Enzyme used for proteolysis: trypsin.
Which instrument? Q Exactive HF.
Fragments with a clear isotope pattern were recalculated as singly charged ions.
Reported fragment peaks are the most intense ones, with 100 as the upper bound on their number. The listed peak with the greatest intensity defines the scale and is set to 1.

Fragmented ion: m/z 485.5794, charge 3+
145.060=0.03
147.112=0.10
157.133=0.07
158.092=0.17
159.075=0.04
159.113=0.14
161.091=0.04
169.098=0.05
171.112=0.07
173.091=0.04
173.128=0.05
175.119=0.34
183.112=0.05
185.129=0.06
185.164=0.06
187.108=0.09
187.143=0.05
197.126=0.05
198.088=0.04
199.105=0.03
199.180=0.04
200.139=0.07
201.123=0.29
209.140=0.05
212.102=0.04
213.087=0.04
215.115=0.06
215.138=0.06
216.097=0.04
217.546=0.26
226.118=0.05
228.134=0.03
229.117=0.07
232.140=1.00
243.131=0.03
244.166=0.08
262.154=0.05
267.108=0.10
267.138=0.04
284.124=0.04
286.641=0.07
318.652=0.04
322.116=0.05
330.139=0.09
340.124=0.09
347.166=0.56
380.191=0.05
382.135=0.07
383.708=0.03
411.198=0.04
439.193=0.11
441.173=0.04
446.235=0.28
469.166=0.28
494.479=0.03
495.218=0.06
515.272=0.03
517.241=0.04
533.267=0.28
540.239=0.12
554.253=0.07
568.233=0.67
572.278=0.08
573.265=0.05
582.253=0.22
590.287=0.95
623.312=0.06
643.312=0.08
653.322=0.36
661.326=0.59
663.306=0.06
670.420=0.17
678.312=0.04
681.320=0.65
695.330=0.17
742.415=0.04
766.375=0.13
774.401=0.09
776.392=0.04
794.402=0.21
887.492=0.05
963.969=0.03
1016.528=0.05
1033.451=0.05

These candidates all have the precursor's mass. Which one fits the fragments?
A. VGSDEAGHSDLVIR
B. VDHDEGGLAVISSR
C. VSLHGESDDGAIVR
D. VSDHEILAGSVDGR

Best fit: D

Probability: 0.99
Fragment annotation:
145.06,internal-GS
157.13,internal-LA-28
158.09,y1-17
159.11,a2
169.10,b2-18
175.12,y1
185.13,internal-LA
187.11,b2
198.09,internal-AGS-18
215.12,y2-17
216.10,internal-AGS
232.14,y2
267.11,internal-HE
267.14,y5^2
284.12,b3-18
286.64,y6-18^2
322.12,internal-SDH-18
330.14,y3-17
340.12,internal-SDH
347.17,y3
380.19,internal-HEI
382.14,internal-DHE
411.20,a4
439.19,b4
446.24,y4
469.17,internal-SDHE
495.22,internal-DHEI
533.27,y5
540.24,a5
568.23,b5
572.28,y6-18
573.27,y6-17
590.29,y6
643.31,y7-18
653.32,a6
661.33,y7
663.31,b6-18
681.32,b6
774.40,y8
776.39,b7-18
794.40,b7
887.49,y9
1016.53,y10